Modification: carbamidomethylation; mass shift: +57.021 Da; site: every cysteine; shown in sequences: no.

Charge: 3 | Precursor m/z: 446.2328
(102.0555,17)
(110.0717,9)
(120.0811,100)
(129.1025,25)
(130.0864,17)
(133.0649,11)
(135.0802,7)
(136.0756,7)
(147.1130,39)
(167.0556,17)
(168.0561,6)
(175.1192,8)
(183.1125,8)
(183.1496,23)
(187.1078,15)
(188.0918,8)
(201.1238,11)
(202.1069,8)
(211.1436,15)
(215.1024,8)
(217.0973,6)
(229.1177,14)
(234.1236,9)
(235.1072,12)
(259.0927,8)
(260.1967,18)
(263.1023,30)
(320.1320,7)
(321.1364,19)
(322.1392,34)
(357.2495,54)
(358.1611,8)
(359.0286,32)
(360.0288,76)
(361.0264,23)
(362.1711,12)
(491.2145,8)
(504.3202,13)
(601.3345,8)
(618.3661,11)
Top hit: FDVEEVNFPLK [99%]
Molecular formula: C63H93N13O19
Calculated mass: 1335.6711 Da
Intensity explained: 61%
Bonds covered: 8 of 10
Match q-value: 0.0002
From protein: Sodium/potassium-transporting ATPase subunit alpha (eat-6, Q27461)
Residues: 544-554
Neutral mass: 1335.677 Da
Order not shown by the fragments: F1-D2, E5-V6
Peak identities: 102.0555 -> imm. E, 120.0811 -> imm. F, 129.1025 -> y1-H2O+, 130.0864 -> y1-NH3+, 147.1130 -> y1+, 183.1496 -> internal-PL-CO, 187.1078 -> internal-DV-CO, 201.1238 -> internal-VE-CO, 211.1436 -> internal-PL, 215.1024 -> internal-DV, 229.1177 -> internal-VE, 235.1072 -> a2+, 259.0927 -> internal-EE, 260.1967 -> y2+, 263.1023 -> b2+, 357.2495 -> y3+, 358.1611 -> internal-VEE, 362.1711 -> b3+, 491.2145 -> b4+, 504.3202 -> y4+, 601.3345 -> y5-NH3+, 618.3661 -> y5+

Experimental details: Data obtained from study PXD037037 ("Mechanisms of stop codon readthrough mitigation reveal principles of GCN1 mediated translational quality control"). Species listed for the study: Caenorhabditis elegans and Homo sapiens. Protease for the digest: trypsin. Instrument: Q Exactive HF; fragmentation: HCD.